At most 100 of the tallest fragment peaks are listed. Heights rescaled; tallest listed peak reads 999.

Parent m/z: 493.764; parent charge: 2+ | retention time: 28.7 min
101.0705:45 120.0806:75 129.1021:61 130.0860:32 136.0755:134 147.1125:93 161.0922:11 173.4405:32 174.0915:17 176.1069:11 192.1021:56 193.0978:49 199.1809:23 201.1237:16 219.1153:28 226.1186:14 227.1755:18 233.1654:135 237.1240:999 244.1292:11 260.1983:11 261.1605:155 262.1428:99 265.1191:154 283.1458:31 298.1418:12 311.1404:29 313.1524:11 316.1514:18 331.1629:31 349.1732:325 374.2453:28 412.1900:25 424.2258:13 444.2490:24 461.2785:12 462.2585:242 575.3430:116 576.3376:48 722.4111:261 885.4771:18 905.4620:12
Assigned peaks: a2 237.1240; y3 349.1732; y6 722.4111; y4 462.2585; int FI 261.1605; b2 265.1191; int FI-CO 233.1654; immonium Y 136.0755; y5 575.3430; y2 262.1428; y1 147.1125; immonium F 120.0806; y1-H2O 129.1021; y1-NH3 130.0860; int YF-CO 283.1458; y3-H2O 331.1629; int YF 311.1404; int FII 374.2453; b3 412.1900; y4-H2O 444.2490; int II-CO 199.1809; y7 885.4771; int II 227.1755; int ISD 316.1514; int IS 201.1237; int YFI 424.2258; int FIIS 461.2785; int ISD-H2O 298.1418; y2-H2O 244.1292
Interpretation: TYFIISDK
Conf.: high
Mods: none | Elemental formula: C47H71N9O14 | Monoisotopic mass: 985.5120 Da | Intensity explained: 90% | Backbone bonds with an ion: 7 of 7 | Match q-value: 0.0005 | Source protein: Uncharacterized protein (HMPREF0397_1798, D5RF13) | Measured neutral mass: 985.513 Da | Order taken from the database: none

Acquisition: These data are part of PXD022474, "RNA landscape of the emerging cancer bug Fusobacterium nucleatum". The analysed material came from Fusobacterium nucleatum subsp. nucleatum ATCC 23726. Digestion protease: trypsin. Data were collected with HCD fragmentation on Orbitrap Fusion.